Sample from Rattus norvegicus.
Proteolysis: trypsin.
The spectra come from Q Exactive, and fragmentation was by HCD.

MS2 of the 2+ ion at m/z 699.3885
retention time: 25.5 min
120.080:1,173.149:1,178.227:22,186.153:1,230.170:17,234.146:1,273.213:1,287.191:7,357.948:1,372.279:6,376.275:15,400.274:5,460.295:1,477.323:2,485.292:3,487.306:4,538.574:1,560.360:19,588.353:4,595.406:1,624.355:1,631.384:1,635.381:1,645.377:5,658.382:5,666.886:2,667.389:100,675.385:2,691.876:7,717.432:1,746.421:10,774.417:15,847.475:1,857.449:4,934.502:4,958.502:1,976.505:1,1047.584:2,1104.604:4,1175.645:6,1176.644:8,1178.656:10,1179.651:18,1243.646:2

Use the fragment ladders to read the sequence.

The precursor, m/z 699.3885 with charge state 2+, has neutral mass 1396.762 Da.

Series: y; read from: C-terminus; start: water plus a proton (19.018):
y1 376.275: +357.257 = K(+229.16)
y2 477.323: +101.048 = T
y3 624.355: +147.032 = M(+15.99)
Mass difference, last y ion to MH+: 773.41 = a gap of unknown composition

b-ion ladder, read starting at the N-terminus, from a single proton (1.007):
b1 287.191: +286.184 = G with the terminal +229.16
b2 400.274: +113.083 = L/I
b3 487.306: +87.032 = S
b4 588.353: +101.047 = T
b(n) 774.417: +186.064 = maybe W, or A + D, or E + G; order not shown
The gap from the last b ion to the whole peptide (MH+, less water) is 605.34, which corresponds to a gap of unknown composition

Together the steps give [+229.1629]-GLST<gap 186.064>M[+15.9949]TK[+229.1629], with each open stretch written as its mass. L stands for leucine or isoleucine, which have the same mass.

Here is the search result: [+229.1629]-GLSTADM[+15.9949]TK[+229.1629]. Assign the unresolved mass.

186.064: AD, 186.064 by calculation
The peptide's calculated mass is 1396.764 Da.

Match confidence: 99%
Peaks accounted for:
- 230.170: cleaved tag
- 287.191: b1
- 372.279: a2
- 376.275: y1
- 400.274: b2
- 460.295: y2-NH3
- 477.323: y2
- 487.306: b3
- 560.360: a4
- 588.353: b4
- 624.355: y3
- 667.389: precursor-CH4SO^2
- 675.385: y4-CH4SO
- 746.421: a6
- 774.417: b6
- 847.475: y6-CH4SO
- 857.449: b7-CH4SO
- 934.502: y7-CH4SO
- 958.502: b8-CH4SO
- 1047.584: y8-CH4SO